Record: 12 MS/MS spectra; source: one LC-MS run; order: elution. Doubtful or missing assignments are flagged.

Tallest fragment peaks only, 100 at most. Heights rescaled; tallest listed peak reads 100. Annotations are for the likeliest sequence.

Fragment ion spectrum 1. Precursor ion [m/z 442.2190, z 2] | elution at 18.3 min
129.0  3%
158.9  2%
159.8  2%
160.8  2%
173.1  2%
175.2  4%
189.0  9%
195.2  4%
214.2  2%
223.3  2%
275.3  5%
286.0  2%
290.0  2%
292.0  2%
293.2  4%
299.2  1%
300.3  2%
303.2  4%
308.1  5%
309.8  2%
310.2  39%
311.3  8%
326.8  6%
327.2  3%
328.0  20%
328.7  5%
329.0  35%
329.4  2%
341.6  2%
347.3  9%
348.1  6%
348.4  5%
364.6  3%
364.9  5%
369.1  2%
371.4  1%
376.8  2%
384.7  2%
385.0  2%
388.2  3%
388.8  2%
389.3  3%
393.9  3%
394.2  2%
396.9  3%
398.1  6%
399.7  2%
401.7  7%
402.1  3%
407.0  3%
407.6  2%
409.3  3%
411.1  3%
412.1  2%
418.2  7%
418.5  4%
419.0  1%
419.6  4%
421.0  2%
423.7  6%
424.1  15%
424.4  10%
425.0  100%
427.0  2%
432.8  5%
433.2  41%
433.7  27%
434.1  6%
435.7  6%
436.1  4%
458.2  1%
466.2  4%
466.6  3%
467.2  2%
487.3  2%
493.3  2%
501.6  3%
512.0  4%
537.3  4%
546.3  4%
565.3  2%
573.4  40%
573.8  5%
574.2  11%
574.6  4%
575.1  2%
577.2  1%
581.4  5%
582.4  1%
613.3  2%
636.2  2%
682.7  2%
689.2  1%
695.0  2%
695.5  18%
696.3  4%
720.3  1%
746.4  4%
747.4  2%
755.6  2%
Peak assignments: 175.2 (y1) | 347.3 (y3) | 581.4 (y5) | 695.5 (y6) | 189.0 (b2) | 303.2 (b3) | 466.2 (b4) | 537.3 (b5) | 433.2 (precursor-H2O++) | 582.4 (y5 iso1) | 696.3 (y6 iso1)
Call: TSNYATAR
Match probability: 40%
Measured neutral mass: 882.423 Da

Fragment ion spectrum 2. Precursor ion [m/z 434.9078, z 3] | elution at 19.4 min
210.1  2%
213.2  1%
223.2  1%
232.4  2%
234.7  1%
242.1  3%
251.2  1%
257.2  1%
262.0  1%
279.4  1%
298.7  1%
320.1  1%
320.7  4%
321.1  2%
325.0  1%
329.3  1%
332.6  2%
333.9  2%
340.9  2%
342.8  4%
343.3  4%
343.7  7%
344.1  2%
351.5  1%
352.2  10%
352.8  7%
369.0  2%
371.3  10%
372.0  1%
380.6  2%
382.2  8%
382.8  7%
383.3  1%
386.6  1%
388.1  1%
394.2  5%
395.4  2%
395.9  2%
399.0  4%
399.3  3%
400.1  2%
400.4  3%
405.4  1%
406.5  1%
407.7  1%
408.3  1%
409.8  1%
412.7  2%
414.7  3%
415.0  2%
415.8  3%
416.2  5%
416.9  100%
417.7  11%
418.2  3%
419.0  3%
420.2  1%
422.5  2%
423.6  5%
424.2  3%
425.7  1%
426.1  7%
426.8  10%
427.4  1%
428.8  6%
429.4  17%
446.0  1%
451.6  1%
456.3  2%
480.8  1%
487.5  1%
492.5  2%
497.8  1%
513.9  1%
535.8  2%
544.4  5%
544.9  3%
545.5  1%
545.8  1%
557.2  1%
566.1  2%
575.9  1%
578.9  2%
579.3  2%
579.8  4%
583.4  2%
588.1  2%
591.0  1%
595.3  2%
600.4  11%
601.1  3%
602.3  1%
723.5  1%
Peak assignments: none
Call: no confident match
Measured neutral mass: 1301.702 Da

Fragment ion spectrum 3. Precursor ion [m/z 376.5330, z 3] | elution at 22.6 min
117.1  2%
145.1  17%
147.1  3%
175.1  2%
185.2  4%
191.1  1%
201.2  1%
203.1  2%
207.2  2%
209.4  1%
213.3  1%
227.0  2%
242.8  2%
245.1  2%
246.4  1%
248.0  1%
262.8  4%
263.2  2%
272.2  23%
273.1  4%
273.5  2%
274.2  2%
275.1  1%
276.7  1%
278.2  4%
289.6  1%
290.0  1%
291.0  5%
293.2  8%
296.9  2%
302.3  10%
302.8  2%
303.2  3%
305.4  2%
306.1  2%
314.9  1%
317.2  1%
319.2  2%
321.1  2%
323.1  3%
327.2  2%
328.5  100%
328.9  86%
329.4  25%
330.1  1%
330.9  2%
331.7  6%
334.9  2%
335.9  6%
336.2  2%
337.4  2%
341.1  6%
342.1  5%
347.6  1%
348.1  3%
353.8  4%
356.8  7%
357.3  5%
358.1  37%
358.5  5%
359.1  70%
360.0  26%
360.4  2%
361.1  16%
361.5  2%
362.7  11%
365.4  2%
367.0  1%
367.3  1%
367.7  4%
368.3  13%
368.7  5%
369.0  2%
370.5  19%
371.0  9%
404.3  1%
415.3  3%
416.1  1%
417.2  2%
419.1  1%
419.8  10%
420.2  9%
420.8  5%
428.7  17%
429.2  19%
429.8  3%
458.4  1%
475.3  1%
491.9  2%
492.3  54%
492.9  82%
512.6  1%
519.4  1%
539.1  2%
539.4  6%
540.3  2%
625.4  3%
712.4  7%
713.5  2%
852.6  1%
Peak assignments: none
Call: unknown
Measured neutral mass: 1126.577 Da

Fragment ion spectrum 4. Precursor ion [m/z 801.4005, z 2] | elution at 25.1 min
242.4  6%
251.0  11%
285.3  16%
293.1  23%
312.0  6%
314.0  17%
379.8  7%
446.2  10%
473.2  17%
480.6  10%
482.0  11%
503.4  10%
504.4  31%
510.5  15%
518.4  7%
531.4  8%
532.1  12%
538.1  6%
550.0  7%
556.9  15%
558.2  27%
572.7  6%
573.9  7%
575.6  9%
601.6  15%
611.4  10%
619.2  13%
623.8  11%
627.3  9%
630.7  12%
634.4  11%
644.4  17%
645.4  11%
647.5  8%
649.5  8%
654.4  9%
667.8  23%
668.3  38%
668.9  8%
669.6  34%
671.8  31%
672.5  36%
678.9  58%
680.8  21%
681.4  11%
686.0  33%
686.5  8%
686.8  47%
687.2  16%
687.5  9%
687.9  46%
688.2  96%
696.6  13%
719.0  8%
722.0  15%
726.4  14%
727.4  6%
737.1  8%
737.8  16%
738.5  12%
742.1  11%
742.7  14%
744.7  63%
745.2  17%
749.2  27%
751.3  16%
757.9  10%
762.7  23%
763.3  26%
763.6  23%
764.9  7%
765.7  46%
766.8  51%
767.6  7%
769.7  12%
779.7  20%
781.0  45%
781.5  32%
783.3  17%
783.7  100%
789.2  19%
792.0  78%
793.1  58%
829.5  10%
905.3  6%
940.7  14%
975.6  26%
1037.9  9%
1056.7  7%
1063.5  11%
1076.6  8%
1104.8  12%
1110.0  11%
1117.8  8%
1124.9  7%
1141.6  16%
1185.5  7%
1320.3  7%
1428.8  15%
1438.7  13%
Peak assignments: 504.4 (y4) | 975.6 (y9) | 680.8 (y12++) | 744.7 (y13++) | 242.4 (b2) | 627.3 (b5) | 1185.5 (b11) | 738.5 (b6-NH3) | 792.0 (precursor-H2O++)
Call: LQQQEQQSGASELR
Match probability: 45%
Measured neutral mass: 1600.786 Da

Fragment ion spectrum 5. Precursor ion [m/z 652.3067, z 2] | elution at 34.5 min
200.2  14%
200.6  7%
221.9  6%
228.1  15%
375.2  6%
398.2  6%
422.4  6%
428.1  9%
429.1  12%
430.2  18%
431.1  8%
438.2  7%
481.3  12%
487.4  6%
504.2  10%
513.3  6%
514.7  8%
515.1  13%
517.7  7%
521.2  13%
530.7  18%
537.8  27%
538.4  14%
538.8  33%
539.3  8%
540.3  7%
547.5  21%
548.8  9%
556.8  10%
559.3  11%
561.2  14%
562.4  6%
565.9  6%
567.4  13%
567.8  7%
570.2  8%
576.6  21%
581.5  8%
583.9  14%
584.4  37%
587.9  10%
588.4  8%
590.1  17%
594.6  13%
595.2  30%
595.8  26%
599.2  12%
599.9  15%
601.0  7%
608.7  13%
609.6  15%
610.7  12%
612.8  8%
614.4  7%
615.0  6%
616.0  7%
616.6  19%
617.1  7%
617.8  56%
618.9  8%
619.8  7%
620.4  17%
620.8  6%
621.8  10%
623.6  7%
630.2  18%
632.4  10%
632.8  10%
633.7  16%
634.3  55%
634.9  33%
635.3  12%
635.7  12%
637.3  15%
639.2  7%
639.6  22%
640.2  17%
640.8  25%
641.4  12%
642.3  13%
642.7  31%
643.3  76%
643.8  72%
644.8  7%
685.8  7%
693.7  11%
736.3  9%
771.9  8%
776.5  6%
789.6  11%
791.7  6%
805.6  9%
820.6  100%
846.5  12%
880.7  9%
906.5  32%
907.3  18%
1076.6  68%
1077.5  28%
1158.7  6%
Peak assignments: none
Call: unidentified
Measured neutral mass: 1302.599 Da

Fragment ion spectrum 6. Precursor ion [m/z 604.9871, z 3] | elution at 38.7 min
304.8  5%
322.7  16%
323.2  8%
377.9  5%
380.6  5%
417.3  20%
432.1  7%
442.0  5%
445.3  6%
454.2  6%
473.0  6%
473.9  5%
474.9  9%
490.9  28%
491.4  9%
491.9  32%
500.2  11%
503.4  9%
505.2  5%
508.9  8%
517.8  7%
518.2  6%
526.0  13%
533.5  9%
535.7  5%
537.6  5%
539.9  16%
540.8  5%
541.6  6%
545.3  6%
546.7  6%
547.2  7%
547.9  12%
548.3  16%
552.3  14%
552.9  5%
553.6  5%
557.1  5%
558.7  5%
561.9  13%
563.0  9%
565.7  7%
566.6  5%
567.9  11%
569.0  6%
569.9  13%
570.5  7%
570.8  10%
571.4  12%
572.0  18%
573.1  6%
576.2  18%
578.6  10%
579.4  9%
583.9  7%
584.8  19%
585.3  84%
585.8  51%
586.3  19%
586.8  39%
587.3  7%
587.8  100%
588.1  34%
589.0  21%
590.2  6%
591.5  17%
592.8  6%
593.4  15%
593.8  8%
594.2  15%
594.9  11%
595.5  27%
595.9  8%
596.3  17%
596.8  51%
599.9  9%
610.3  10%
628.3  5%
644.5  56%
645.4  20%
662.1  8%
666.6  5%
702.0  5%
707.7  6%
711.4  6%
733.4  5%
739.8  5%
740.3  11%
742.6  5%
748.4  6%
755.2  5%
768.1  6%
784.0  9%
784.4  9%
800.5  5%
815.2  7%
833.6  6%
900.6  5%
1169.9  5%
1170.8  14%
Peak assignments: none
Call: not identified
Measured neutral mass: 1811.939 Da

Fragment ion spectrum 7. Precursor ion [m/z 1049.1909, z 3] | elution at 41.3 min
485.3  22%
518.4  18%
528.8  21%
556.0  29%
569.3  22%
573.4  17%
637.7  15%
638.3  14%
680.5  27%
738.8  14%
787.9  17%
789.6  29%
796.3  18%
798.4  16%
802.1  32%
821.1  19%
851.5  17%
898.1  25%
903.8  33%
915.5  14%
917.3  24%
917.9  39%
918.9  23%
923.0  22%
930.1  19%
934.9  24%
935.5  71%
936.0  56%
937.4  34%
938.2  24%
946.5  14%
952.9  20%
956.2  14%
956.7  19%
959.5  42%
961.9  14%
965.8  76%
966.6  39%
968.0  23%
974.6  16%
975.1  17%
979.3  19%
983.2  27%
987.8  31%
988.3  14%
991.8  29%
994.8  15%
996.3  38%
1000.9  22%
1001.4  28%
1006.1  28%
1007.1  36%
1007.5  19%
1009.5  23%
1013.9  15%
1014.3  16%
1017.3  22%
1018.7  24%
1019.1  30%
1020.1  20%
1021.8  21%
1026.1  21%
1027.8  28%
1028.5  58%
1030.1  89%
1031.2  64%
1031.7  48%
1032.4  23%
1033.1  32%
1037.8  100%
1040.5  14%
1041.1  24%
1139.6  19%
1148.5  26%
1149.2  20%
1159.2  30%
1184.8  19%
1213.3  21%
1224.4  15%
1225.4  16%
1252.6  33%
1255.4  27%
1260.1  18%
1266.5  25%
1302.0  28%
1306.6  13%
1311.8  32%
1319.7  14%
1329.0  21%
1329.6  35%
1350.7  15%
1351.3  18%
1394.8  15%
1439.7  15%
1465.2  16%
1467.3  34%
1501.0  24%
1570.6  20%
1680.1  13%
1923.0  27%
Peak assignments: none
Call: unidentified
Measured neutral mass: 3144.551 Da

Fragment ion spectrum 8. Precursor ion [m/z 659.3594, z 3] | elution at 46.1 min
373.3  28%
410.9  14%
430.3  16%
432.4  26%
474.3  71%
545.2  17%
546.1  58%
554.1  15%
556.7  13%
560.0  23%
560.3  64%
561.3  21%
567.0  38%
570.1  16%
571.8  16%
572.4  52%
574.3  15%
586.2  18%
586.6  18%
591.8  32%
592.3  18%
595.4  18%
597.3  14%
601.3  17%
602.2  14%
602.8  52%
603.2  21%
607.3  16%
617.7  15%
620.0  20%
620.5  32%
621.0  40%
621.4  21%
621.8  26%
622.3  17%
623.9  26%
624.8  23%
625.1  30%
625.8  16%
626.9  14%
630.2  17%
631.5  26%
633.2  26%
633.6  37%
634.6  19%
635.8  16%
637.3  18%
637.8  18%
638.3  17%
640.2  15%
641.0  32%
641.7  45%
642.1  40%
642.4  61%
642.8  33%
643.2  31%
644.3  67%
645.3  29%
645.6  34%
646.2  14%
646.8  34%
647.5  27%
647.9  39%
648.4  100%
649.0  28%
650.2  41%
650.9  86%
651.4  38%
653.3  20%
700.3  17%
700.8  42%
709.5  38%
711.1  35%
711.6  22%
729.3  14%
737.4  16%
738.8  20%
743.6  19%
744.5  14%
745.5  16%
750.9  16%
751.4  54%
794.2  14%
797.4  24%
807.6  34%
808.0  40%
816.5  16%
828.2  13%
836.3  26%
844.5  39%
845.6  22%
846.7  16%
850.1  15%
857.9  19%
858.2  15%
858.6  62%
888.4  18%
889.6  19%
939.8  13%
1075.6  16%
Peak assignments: 572.4 (y5) | 644.3 (y12++) | 888.4 (y16++) | 1075.6 (b10) | 602.8 (b11++)
Call: SIREGFISKGEEAATKPR
Match probability: 25%
Measured neutral mass: 1975.056 Da

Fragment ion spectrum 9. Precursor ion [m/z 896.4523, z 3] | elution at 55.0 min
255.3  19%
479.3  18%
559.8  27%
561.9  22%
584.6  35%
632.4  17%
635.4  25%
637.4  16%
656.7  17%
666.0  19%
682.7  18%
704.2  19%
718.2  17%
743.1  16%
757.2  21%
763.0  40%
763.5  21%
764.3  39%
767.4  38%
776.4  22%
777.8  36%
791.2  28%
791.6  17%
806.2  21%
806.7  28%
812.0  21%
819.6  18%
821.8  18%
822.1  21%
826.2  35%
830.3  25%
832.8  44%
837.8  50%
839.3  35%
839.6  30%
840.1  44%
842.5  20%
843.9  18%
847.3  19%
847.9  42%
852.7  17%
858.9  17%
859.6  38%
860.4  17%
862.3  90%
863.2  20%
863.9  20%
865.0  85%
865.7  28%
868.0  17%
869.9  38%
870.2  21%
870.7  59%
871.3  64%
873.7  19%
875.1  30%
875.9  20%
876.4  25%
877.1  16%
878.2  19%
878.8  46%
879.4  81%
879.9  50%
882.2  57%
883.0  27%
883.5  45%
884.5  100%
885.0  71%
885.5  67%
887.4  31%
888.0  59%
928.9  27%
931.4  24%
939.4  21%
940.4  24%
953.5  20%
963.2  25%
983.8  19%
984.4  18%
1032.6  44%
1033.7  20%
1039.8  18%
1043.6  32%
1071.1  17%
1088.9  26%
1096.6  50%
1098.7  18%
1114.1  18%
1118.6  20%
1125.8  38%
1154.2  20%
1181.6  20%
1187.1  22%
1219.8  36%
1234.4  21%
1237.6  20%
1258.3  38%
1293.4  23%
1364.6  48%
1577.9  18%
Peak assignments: none
Call: unassigned
Measured neutral mass: 2686.335 Da

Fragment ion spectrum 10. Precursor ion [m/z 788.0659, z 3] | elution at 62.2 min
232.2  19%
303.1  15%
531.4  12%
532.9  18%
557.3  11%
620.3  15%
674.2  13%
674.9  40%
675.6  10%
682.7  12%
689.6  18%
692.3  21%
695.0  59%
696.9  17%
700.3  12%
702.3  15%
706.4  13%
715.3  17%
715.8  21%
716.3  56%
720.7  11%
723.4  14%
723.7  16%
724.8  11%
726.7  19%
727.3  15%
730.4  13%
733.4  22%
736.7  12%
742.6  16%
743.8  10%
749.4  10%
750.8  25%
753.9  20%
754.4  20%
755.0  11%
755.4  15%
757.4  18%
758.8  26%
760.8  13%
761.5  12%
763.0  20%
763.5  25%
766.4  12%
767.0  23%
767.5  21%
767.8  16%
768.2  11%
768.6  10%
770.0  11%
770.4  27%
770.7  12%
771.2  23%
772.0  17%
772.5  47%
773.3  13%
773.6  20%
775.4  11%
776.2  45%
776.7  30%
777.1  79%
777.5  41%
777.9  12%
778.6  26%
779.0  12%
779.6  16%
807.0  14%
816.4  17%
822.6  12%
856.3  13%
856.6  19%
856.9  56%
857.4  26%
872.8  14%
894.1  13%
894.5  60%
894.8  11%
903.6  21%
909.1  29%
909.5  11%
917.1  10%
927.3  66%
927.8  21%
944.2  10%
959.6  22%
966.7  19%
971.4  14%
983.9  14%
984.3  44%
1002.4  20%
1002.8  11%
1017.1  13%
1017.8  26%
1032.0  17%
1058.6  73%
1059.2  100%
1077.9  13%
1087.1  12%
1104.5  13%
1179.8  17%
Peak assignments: none
Call: unknown
Measured neutral mass: 2361.176 Da

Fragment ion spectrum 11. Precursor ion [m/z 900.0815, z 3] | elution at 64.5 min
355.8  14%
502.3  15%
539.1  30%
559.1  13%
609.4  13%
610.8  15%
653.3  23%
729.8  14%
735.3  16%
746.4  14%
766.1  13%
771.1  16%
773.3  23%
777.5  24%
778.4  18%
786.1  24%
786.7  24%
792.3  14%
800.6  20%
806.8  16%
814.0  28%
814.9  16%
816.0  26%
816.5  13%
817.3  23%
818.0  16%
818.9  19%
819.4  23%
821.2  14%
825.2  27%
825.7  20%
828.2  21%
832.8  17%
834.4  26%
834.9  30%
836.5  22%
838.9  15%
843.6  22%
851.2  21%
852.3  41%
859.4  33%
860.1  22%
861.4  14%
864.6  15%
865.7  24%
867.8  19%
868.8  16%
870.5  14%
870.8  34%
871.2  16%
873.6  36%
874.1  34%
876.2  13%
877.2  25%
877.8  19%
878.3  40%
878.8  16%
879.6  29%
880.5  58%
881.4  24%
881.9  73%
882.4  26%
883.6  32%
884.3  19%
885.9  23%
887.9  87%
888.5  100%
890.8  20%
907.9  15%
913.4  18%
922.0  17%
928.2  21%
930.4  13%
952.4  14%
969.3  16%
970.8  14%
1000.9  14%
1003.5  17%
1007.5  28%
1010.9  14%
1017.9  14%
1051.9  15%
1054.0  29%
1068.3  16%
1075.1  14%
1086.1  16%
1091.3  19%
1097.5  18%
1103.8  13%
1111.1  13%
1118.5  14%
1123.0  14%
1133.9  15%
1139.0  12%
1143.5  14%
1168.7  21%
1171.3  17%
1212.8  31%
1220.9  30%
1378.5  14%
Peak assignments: none
Call: none found
Measured neutral mass: 2697.223 Da

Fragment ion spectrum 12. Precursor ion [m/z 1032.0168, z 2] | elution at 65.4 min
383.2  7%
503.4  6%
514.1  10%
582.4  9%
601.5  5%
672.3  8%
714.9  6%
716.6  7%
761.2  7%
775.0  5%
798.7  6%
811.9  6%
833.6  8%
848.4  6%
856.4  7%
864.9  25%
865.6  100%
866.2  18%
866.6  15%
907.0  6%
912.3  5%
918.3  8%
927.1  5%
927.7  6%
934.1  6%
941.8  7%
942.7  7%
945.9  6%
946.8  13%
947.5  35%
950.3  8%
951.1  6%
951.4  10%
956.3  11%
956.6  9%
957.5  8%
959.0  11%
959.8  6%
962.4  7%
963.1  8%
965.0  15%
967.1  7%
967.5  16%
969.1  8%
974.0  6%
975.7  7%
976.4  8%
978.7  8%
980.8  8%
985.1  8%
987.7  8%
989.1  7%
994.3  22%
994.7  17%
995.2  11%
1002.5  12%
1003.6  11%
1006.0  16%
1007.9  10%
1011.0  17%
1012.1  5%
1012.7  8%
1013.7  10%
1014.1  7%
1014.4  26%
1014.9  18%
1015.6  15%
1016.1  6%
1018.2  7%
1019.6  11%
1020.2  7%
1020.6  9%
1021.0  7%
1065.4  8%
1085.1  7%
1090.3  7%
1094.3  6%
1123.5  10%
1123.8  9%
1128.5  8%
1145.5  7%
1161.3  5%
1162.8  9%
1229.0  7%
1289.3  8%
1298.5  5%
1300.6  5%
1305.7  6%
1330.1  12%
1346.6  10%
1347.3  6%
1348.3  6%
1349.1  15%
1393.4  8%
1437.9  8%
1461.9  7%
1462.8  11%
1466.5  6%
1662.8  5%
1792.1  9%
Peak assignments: 967.5 (y17++) | 672.3 (b6) | 514.1 (y4-H2O)
Call: EAMVIKAVDFNEAINDQR
Match probability: 25%
Other candidates: EQENLIEIFSEERDRR (15%)
Measured neutral mass: 2062.019 Da

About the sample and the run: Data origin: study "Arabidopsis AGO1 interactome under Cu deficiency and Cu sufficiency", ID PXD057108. Species of origin: Arabidopsis thaliana. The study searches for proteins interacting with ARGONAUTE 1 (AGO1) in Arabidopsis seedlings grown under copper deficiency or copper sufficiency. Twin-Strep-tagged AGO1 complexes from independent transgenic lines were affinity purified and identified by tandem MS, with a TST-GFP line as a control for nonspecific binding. Sample conditions: strain: Col-0; material: seedlings; time: 12 days growth; extract: Strep-Tactin affinity purification of TST-AGO1 complexes. The enzyme used for digestion was trypsin. The instrument in this experiment was Orbitrap Fusion; ions were fragmented by CID. Low-resolution MS/MS; allow 0.5 m/z on fragment masses.